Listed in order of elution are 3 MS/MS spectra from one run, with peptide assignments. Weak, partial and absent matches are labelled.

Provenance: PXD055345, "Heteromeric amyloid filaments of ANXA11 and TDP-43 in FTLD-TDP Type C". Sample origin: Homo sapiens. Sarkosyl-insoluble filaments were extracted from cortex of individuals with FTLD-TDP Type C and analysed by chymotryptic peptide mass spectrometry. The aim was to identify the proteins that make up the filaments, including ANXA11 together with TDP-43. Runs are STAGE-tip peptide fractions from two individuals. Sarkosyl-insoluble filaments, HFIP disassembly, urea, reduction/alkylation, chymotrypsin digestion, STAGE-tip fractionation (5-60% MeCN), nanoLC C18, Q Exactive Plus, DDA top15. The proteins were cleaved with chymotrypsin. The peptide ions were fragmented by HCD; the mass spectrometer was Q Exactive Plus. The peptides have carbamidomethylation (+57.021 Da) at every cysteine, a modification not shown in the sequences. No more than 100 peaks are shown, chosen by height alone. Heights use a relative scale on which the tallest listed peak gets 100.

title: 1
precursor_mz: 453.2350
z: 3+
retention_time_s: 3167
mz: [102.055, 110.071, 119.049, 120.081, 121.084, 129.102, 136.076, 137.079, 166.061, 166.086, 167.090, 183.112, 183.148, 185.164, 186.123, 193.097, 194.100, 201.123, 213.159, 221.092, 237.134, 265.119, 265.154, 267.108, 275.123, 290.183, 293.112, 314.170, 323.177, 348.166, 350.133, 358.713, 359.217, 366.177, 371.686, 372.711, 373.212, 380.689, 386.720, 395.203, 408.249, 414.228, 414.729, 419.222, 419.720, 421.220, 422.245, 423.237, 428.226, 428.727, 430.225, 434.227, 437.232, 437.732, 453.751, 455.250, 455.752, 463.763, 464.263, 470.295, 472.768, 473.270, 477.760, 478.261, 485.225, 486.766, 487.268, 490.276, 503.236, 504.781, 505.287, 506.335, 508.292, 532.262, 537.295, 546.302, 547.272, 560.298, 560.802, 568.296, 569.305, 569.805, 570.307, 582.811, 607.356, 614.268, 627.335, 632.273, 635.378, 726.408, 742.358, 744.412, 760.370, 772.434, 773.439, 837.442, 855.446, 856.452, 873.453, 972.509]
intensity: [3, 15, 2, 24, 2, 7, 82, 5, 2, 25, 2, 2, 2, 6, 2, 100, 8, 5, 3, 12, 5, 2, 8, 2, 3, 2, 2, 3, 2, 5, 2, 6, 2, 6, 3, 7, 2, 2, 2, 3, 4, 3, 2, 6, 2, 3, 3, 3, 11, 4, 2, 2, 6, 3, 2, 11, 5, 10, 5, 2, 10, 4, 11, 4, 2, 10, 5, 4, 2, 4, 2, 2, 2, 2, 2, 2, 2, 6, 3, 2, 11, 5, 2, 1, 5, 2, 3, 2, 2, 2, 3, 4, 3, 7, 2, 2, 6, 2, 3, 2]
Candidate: VHYGGVIFYGVF, likely, 70%; something else, long shot, 30%
Fragment ions: Imm-H = 110.07, Imm-F = 120.08, Imm-F isotope = 121.08, Imm-Y = 136.08, Imm-Y isotope = 137.08, y1 = 166.09, y1 isotope = 167.09, b2 = 237.13, y2 = 265.15, b8-H2O²⁺ = 428.23, b8-H2O²⁺ isotope = 428.73, b8²⁺ = 437.23, b8²⁺ isotope = 437.73, b10²⁺ = 547.27, b8-H2O = 855.45, b8-H2O isotope = 856.45, b8 = 873.45

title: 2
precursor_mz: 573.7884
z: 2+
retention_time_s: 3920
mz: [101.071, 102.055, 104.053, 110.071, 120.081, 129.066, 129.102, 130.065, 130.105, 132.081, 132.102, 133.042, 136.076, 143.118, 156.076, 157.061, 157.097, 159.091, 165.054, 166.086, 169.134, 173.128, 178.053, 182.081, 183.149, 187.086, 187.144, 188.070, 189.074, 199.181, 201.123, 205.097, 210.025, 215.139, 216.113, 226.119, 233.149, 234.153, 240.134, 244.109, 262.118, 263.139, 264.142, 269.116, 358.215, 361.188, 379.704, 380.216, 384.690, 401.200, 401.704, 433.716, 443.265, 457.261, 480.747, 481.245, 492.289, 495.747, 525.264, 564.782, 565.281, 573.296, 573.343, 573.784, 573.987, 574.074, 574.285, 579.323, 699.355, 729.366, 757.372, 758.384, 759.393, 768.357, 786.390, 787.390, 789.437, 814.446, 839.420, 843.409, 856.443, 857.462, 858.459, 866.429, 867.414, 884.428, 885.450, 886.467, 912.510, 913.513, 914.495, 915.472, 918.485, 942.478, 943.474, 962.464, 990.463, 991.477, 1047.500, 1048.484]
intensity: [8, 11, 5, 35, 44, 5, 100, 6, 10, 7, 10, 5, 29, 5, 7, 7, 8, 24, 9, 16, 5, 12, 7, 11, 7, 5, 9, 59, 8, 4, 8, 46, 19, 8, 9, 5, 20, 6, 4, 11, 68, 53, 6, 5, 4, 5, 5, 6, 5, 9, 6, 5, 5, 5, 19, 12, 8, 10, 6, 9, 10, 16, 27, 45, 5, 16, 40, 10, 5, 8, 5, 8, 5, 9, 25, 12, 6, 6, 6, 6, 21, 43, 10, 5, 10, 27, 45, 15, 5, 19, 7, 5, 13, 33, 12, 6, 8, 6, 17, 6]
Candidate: VGPMRGTSVGW, very likely, 90%
Fragment ions: Imm-M = 104.05, a2 = 129.10, a2 isotope = 130.11, b2 = 157.10, Imm-W = 159.09, y1-H2O = 187.09, y1 = 205.10, y2-H2O = 244.11, y2 = 262.12, y3 = 361.19, b8-H2O²⁺ = 384.69, y9²⁺ = 495.75, parent-H2O²⁺ = 564.78, parent-NH3²⁺ = 565.28, parent²⁺ = 573.78, parent²⁺ isotope = 574.29, b7 = 699.36, b8 = 786.39, b8 isotope = 787.39, a9 = 857.46, a9 isotope = 858.46, b9 = 885.45, b10 = 942.48, b10 isotope = 943.47, y9 = 990.46, y10 = 1047.50

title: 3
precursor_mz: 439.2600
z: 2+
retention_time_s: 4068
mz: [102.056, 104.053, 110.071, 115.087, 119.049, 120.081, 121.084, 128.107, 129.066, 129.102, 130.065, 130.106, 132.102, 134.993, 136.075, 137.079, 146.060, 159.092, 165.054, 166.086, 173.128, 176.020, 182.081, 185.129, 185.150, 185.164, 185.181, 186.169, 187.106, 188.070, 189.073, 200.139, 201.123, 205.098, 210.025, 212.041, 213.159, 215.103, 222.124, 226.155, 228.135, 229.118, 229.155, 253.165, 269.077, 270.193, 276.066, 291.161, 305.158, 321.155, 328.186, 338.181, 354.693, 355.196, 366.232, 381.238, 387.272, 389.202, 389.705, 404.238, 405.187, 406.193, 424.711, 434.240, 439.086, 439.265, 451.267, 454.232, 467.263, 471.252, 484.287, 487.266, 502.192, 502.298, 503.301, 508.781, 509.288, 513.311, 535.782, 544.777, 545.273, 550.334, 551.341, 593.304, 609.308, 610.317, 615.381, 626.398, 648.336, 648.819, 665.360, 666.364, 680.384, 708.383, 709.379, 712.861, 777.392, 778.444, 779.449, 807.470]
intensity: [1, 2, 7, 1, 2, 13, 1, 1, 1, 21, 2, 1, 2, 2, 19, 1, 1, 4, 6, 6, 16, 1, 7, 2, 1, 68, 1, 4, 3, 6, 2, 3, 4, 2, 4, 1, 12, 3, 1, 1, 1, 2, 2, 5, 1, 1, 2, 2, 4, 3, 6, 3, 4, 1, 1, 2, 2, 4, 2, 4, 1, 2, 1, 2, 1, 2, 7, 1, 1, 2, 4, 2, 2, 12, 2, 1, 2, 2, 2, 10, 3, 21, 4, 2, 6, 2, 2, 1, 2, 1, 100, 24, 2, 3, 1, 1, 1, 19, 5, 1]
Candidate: VIDVIRY, very likely, 95%
Fragment ions: Imm-Y = 136.08, Imm-Y isotope = 137.08, y1 = 182.08, a2 = 185.16, a2 isotope = 186.17, int. DV-CO = 187.11, int. ID-CO = 201.12, b2 = 213.16, int. DV = 215.10, int. ID = 229.12, int. IR = 270.19, y2-NH3 = 321.16, b3 = 328.19, y2 = 338.18, y3-NH3 = 434.24, y3 = 451.27, int. DVIR = 484.29, y4 = 550.33, y4 isotope = 551.34, y5-NH3 = 648.34, y5 = 665.36, y5 isotope = 666.36, y6 = 778.44, y6 isotope = 779.45